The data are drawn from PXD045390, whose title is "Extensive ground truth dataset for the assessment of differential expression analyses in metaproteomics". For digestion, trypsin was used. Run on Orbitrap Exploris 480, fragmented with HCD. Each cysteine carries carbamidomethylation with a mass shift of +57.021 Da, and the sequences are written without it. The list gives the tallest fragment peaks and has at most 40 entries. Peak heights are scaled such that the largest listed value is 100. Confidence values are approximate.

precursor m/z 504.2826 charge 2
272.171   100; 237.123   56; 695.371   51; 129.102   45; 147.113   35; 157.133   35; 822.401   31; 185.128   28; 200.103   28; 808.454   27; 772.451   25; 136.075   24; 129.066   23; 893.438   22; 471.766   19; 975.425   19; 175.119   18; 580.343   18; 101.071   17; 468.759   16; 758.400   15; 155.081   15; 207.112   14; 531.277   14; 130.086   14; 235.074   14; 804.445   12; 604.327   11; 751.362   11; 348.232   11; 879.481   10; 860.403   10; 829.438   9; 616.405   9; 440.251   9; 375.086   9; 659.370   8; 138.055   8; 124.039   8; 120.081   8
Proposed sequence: AGALDSAFKK
Confidence in the match: 0.99
Modifications: none; Formula: C45H74N12O14; Precursor error: +5.9 ppm; Intensity explained: 34%; Backbone bonds with an ion: 6 of 9; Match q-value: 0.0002; Observed mass: 1006.551 Da
Peak labels: 695.371 = y6+, 129.102 = y1-H2O+, 147.113 = y1+, 200.103 = b3+, 808.454 = y7+, 129.066 = b2+, 580.343 = y5+, 101.071 = a2+, 468.759 = y9++, 130.086 = y1-NH3+, 440.251 = y8++, 120.081 = imm F
Further peaks fit a co-eluting peptide: IAAM[+15.9949]ESAGIK (2+, m/z 503.76): 185.128 = b2+, 604.327 = y6+, 751.362 = y7+, 822.401 = y8+, 893.438 = y9+